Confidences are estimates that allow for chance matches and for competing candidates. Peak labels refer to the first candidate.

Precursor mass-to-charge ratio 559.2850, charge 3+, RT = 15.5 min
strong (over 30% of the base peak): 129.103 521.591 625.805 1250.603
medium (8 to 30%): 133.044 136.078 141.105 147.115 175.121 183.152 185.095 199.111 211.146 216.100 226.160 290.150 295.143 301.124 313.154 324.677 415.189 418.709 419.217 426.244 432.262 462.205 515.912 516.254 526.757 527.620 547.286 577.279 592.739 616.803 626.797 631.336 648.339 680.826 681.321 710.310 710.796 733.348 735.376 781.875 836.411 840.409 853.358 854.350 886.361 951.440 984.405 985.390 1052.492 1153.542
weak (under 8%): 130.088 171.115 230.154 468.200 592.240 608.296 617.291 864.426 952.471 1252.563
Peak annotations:
- y1 +R, 175.121
- y3 +KE, 432.262
- y4 +D, 547.286
- y5 +T, 648.339
- y5++, 324.677
- y6 +S, 735.376
- y7 +T, 836.411
- y7++, 418.709
- y8 +D, 951.440
- y9 +T, 1052.492
- y9++, 526.757
- y10 +T, 1153.542
- y10++, 577.279
- y11 +P, 1250.603
- y11++, 625.805
- y13++ +SQ, 733.348
- y14++ +P, 781.875
- b2 +LP, 211.146
- b4 +SQ, 426.244
- b8, 840.409
- y11-H2O++, 616.803
- y11-NH3++, 617.291
- y12-H2O++, 680.826
- y12-NH3++, 681.321
- a2, 183.152
- internal PT-CO, 171.115
- internal PS, 185.095
- internal PT, 199.111
- internal SQ, 216.100
- internal PSQ-H2O, 295.143
- internal PSQ, 313.154
- internal PTTD, 415.189
First choice: LPSQPTTDTSTDKER
Assignment confidence: 99%
Close rivals: nothing close
Calculated mass: 1674.8061 Da; Explained intensity: 55%; Backbone bonds with an ion: 12 of 14; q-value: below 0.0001; Order not shown by the fragments: S3-Q4, K13-E14

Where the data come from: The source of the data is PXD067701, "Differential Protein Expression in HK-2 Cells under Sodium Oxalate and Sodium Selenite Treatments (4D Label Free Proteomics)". This sample is of Homo sapiens origin. The digestion used trypsin. Acquisition: HCD on Q Exactive.